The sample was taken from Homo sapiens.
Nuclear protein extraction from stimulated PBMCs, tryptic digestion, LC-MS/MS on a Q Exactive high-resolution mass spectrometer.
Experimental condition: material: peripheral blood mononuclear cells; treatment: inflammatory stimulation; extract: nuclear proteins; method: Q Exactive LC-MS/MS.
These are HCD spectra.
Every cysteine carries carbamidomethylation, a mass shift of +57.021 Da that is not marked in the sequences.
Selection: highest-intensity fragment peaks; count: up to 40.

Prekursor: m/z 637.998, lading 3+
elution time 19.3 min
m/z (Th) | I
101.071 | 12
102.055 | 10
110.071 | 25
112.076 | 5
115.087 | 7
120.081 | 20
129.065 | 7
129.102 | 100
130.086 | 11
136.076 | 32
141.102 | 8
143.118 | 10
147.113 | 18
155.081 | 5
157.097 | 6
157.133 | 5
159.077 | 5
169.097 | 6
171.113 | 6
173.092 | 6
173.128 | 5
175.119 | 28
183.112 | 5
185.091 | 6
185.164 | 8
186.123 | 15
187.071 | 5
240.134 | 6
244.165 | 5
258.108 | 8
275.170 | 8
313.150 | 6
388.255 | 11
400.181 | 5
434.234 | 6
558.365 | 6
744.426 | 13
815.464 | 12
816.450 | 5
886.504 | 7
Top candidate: GKPSQSPSQEAAGEAVLGAK
How sure: good
Other candidates: n/a
Elemental formula: C80H134N24O30
Calculated monoisotopic mass: 1910.9698 Da
Measured neutral mass: 1910.972 Da
Stretches of unproven order: G1-K2, P3-E10, G13-E14, G18-A19
Ions assigned:
mz,ion
101.071,imm(Q)
102.055,imm(E)
129.102,y1-H2O
130.086,y1-NH3
147.113,y1
169.097,b2-NH3
186.123,b2
244.165,y5 2+
258.108,internal-AGE
275.170,y3
313.150,internal-PSQ
388.255,y4
400.181,internal-PSQS
558.365,y6
744.426,y8
815.464,y9
886.504,y10